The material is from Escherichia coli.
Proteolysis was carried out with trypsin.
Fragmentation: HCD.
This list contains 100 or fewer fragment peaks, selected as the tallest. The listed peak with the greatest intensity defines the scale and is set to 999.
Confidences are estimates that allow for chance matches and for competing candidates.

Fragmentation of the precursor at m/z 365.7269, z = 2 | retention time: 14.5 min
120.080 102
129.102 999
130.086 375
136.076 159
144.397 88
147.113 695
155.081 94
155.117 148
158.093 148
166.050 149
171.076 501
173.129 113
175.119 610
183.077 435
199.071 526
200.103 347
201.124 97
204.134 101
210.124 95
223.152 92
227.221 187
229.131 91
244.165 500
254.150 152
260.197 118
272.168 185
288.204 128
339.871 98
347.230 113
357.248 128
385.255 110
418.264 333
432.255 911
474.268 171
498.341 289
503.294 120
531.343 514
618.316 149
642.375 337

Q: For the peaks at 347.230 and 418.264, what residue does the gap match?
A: Spacing 71.034 -> alanine (A), residue mass 71.037.

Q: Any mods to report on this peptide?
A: None to report.

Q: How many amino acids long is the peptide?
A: 7 residues.

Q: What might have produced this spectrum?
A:
* AQLASLK (prob. 98%)

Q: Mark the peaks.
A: 129.102 y1-H2O | 130.086 y1-NH3 | 147.113 y1 | 183.077 b2-NH3 | 200.103 b2 | 201.124 y4-NH3^2+ | 260.197 y2 | 347.230 y3 | 418.264 y4

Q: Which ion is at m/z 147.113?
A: The m/z 147.113 peak is y1, meaning the last residue (K), charge 1+.

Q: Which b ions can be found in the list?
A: b2.